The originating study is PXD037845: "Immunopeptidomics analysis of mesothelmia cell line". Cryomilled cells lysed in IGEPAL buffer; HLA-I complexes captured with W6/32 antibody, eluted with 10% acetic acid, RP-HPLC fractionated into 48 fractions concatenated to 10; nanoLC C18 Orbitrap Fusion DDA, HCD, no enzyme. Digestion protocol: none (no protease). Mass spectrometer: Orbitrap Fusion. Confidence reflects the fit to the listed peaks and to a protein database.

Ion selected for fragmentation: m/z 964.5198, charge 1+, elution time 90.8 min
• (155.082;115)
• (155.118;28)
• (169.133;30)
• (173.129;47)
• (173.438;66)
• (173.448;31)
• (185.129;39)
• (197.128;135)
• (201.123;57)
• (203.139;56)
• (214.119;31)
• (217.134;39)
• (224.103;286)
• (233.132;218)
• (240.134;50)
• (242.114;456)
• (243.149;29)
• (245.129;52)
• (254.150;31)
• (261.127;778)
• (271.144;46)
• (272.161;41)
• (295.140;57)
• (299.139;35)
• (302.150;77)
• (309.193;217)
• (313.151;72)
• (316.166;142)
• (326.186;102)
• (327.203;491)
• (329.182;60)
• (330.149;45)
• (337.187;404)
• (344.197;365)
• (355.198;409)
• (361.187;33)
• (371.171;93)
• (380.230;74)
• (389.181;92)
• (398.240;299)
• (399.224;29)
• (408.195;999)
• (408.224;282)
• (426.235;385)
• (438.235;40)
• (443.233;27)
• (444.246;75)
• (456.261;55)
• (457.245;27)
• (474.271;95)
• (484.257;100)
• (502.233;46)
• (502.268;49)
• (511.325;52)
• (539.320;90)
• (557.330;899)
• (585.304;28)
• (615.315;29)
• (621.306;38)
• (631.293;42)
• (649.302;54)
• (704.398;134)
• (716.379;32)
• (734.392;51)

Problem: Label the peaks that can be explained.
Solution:
203.14,y2 +AL
557.33,y6
704.40,y7 +F
261.13,b2 +M[+15.9949]L
408.20,b3 +F
649.30,b6 +PGS
185.13,y2-H2O
539.32,y6-H2O
197.13,b2-CH4SO
344.20,b3-CH4SO
585.30,b6-CH4SO
631.29,b6-H2O
233.13,a2
621.31,a6
224.10,int PGS-H2O
242.11,int PGS
254.15,int SIA-H2O
272.16,int SIA
302.15,int FPG
329.18,int GSIA
355.20,int PGSI
389.18,int FPGS
426.24,int PGSIA

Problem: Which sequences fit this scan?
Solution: M[+15.9949]LFPGSIAL
Confidence: confident, 99%

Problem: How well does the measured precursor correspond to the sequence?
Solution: The deviation from the calculated m/z of 964.5172 is +2.7 ppm.

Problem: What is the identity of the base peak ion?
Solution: m/z 408.195 is assigned as b3, that is, the first 3 residues (MLF), charge 1+.

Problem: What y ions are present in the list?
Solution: y2, y6 and y7.

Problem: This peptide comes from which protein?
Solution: Microtubule-associated protein RP/EB family member 1 (MAPRE1, Q15691), residues 50 to 58.